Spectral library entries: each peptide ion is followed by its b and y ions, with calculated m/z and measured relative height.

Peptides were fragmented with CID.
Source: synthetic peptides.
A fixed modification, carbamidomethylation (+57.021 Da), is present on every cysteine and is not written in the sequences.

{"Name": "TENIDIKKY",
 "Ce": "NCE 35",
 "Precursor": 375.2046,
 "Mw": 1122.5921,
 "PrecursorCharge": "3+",
 "peak_mz": [182.081, 219.639, 231.098, 276.181, 310.176, 333.695, 345.140, 390.237, 407.719, 438.271, 447.258, 458.225, 471.766, 511.779, 551.355, 573.251, 666.382, 686.336, 779.466, 814.430, 893.509],
 "y": [3, 1, 11, 100, 4, 2, 2, 4, 1, 7, 53, 2, 2, 23, 2, 15, 4, 1, 1, 1, 1],
 "annotation": ["y1", "y3²⁺", "b2", "y4²⁺", "y2", "y5²⁺", "b3", "y6²⁺", "b7²⁺", "y3", "y7²⁺", "b4", "b8²⁺", "y8²⁺", "y4", "b5", "y5", "b6", "y6", "b7", "y7"]}

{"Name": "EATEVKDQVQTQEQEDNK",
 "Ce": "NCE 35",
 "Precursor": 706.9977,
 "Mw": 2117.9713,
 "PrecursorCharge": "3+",
 "peak_mz": [201.087, 261.156, 302.135, 329.674, 376.183, 387.187, 431.177, 445.696, 451.217, 496.220, 500.751, 505.225, 530.246, 560.249, 564.780, 609.784, 615.304, 633.284, 658.341, 679.333, 731.326, 743.855, 762.326, 773.368, 795.374, 807.884, 890.385, 901.426, 909.429, 929.919, 991.433, 995.472, 1000.495, 1119.491, 1128.553, 1218.560, 1229.601, 1357.659],
 "y": [1, 17, 1, 1, 31, 1, 9, 5, 3, 46, 9, 39, 14, 57, 26, 16, 31, 57, 8, 27, 10, 33, 96, 4, 84, 16, 43, 11, 34, 13, 100, 1, 24, 34, 9, 2, 4, 1],
 "annotation": ["b2", "y2", "b3", "b6²⁺", "y3", "b7²⁺", "b4", "y7²⁺", "b8²⁺", "y8²⁺", "b9²⁺", "y4", "b5", "y9²⁺", "b10²⁺", "y10²⁺", "b11²⁺", "y5", "b6", "b12²⁺", "y12²⁺", "b13²⁺", "y6", "b7", "y13²⁺", "b14²⁺", "y7", "b8", "y15²⁺", "b16²⁺", "y8", "y17²⁺", "b9", "y9", "b10", "y10", "b11", "b12"]}

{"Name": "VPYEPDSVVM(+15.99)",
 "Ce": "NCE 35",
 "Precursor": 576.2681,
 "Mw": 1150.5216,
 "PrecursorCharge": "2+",
 "peak_mz": [166.053, 197.128, 265.122, 360.192, 364.190, 451.222, 489.234, 566.249, 586.287, 663.302, 701.314, 788.346, 792.344, 887.415, 955.408, 986.483, 1052.460],
 "y": [16, 1, 37, 1, 3, 2, 9, 2, 1, 7, 2, 3, 1, 45, 1, 100, 1],
 "annotation": ["y1", "b2", "y2", "b3", "y3", "y4", "b4", "y5", "b5", "y6", "b6", "b7", "y7", "b8", "y8", "b9", "y9"]}

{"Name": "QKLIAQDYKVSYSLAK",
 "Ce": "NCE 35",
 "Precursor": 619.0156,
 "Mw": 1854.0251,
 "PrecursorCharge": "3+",
 "peak_mz": [209.637, 218.150, 242.168, 257.161, 331.234, 370.245, 384.219, 418.266, 448.266, 480.761, 483.329, 529.798, 544.809, 554.366, 581.329, 587.311, 594.343, 651.340, 668.361, 682.425, 686.859, 719.390, 743.401, 767.430, 797.452, 799.943, 819.448, 854.967, 863.991, 895.525, 960.515, 1058.588, 1173.615, 1372.711],
 "y": [1, 1, 1, 1, 1, 1, 2, 1, 5, 1, 1, 100, 1, 1, 5, 4, 1, 9, 13, 1, 68, 1, 33, 21, 6, 71, 1, 6, 2, 3, 1, 1, 1, 1],
 "annotation": ["y4²⁺", "y2", "b4²⁺", "b2", "y3", "b3", "y7²⁺", "y4", "y8²⁺", "b8²⁺", "b4", "y9²⁺", "b9²⁺", "b5", "y5", "y10²⁺", "b10²⁺", "y11²⁺", "y6", "b6", "y12²⁺", "b12²⁺", "y13²⁺", "y7", "b7", "y14²⁺", "b14²⁺", "b15²⁺", "y15²⁺", "y8", "b8", "y9", "y10", "y12"]}

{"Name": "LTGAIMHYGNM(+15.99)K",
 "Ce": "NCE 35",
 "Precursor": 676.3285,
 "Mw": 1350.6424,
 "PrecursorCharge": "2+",
 "peak_mz": [215.139, 272.160, 294.148, 343.198, 383.171, 408.191, 444.226, 448.691, 456.282, 465.213, 505.233, 529.758, 540.752, 569.263, 587.322, 603.276, 619.786, 628.276, 724.381, 765.335, 887.444, 896.375, 944.466, 1009.459, 1058.509, 1080.496, 1137.518, 1205.544, 1238.566],
 "y": [3, 3, 4, 17, 4, 5, 1, 4, 15, 23, 8, 4, 8, 100, 13, 4, 45, 48, 29, 53, 24, 81, 9, 31, 9, 2, 17, 10, 1],
 "annotation": ["b2", "b3", "y2", "b4", "y6²⁺", "y3", "b8²⁺", "y7²⁺", "b5", "y4", "y8²⁺", "b10²⁺", "y9²⁺", "y10²⁺", "b6", "b11²⁺", "y11²⁺", "y5", "b7", "y6", "b8", "y7", "b9", "y8", "b10", "y9", "y10", "b11", "y11"]}

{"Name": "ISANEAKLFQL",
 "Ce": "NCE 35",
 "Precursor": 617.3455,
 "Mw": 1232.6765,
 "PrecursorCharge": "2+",
 "peak_mz": [201.123, 260.160, 272.160, 386.203, 407.229, 414.235, 424.747, 481.769, 487.769, 515.246, 517.287, 520.313, 551.798, 560.803, 586.283, 648.408, 714.378, 719.445, 827.462, 848.488, 962.531, 974.531, 1033.568, 1102.589, 1120.600],
 "y": [4, 24, 1, 7, 13, 1, 1, 2, 10, 17, 29, 13, 100, 10, 26, 15, 16, 31, 29, 11, 15, 89, 17, 7, 6],
 "annotation": ["b2", "y2", "b3", "b4", "y3", "b8²⁺", "y7²⁺", "y8²⁺", "b9²⁺", "b5", "y9²⁺", "y4", "b10²⁺", "y10²⁺", "b6", "y5", "b7", "y6", "b8", "y7", "y8", "b9", "y9", "b10", "y10"]}

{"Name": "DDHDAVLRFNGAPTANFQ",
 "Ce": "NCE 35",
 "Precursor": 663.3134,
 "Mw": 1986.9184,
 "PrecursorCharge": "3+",
 "peak_mz": [231.061, 242.077, 294.145, 327.130, 368.120, 408.188, 479.225, 483.147, 535.257, 554.184, 580.273, 592.278, 620.789, 656.307, 668.344, 677.325, 704.834, 748.362, 753.397, 755.358, 790.876, 805.384, 810.910, 847.898, 879.440, 919.427, 921.432, 922.438, 936.953, 1066.495, 1069.506, 1183.549, 1222.596, 1240.571, 1311.608, 1509.708, 1580.745],
 "y": [1, 1, 8, 1, 1, 2, 1, 2, 1, 2, 1, 7, 5, 6, 1, 12, 2, 1, 1, 6, 10, 2, 1, 72, 1, 1, 73, 100, 1, 1, 1, 1, 1, 1, 1, 1, 1],
 "annotation": ["b2", "b4²⁺", "y2", "b6²⁺", "b3", "y3", "y4", "b4", "b9²⁺", "b5", "y5", "b10²⁺", "b11²⁺", "b12²⁺", "y12²⁺", "y6", "b13²⁺", "y7", "y14²⁺", "b14²⁺", "b15²⁺", "y8", "y15²⁺", "b16²⁺", "y16²⁺", "y9", "b17²⁺", "b8", "y17²⁺", "y10", "b9", "b10", "y11", "b11", "b12", "b14", "b15"]}

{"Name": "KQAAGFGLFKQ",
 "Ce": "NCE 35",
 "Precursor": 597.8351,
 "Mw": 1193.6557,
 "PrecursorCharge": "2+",
 "peak_mz": [257.161, 275.171, 302.166, 328.198, 330.677, 370.211, 387.219, 399.235, 422.240, 434.240, 456.257, 460.753, 524.801, 533.788, 535.324, 592.345, 603.325, 660.346, 739.414, 773.430, 796.435, 867.472, 920.499, 938.509, 1048.594, 1066.568],
 "y": [6, 10, 1, 5, 1, 1, 4, 7, 11, 1, 3, 2, 39, 9, 3, 2, 5, 4, 4, 43, 13, 13, 100, 35, 27, 43],
 "annotation": ["b2", "y2", "b6²⁺", "b3", "b7²⁺", "y6²⁺", "b8²⁺", "b4", "y3", "y8²⁺", "b5", "b9²⁺", "b10²⁺", "y10²⁺", "y4", "y5", "b6", "b7", "y6", "b8", "y7", "y8", "b9", "y9", "b10", "y10"]}

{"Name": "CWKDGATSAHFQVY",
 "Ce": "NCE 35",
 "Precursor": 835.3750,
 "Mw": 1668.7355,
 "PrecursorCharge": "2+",
 "peak_mz": [281.150, 347.117, 409.208, 410.176, 426.206, 453.692, 475.212, 489.211, 512.248, 556.277, 557.740, 590.239, 598.273, 631.275, 647.261, 662.320, 693.336, 695.304, 718.298, 744.838, 755.360, 764.373, 819.345, 851.405, 906.377, 952.452, 977.415, 1023.489, 1080.511, 1114.474, 1195.538, 1261.542, 1323.633, 1389.600, 1488.669, 1509.712],
 "y": [1, 5, 1, 1, 1, 1, 1, 1, 2, 2, 3, 5, 1, 7, 1, 5, 8, 48, 6, 100, 2, 4, 4, 4, 2, 7, 6, 2, 9, 10, 10, 9, 5, 1, 1, 1],
 "annotation": ["y2", "b2", "y3", "b7²⁺", "y7²⁺", "b8²⁺", "b3", "b9²⁺", "y9²⁺", "y4", "b10²⁺", "b4", "y11²⁺", "b11²⁺", "b5", "y12²⁺", "y5", "b12²⁺", "b6", "b13²⁺", "y13²⁺", "y6", "b7", "y7", "b8", "y8", "b9", "y9", "y10", "b10", "y11", "b11", "y12", "b12", "b13", "y13"]}

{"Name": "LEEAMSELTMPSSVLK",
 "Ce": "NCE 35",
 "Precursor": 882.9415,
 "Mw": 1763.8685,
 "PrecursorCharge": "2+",
 "peak_mz": [260.197, 359.265, 372.177, 443.214, 446.297, 488.281, 533.329, 574.254, 596.318, 630.382, 661.286, 697.357, 761.423, 790.329, 826.400, 862.470, 903.413, 975.554, 1004.461, 1104.597, 1135.501, 1191.629, 1232.554, 1319.586, 1322.669, 1393.707, 1406.618, 1505.686, 1522.749, 1618.770, 1651.792],
 "y": [1, 1, 2, 4, 2, 1, 2, 5, 1, 100, 4, 1, 48, 9, 1, 47, 9, 27, 22, 14, 25, 27, 1, 1, 8, 4, 1, 2, 2, 2, 1],
 "annotation": ["y2", "y3", "b3", "b4", "y4", "y9²⁺", "y5", "b5", "y11²⁺", "y6", "b6", "y13²⁺", "y7", "b7", "y15²⁺", "y8", "b8", "y9", "b9", "y10", "b10", "y11", "b11", "b12", "y12", "y13", "b13", "b14", "y14", "b15", "y15"]}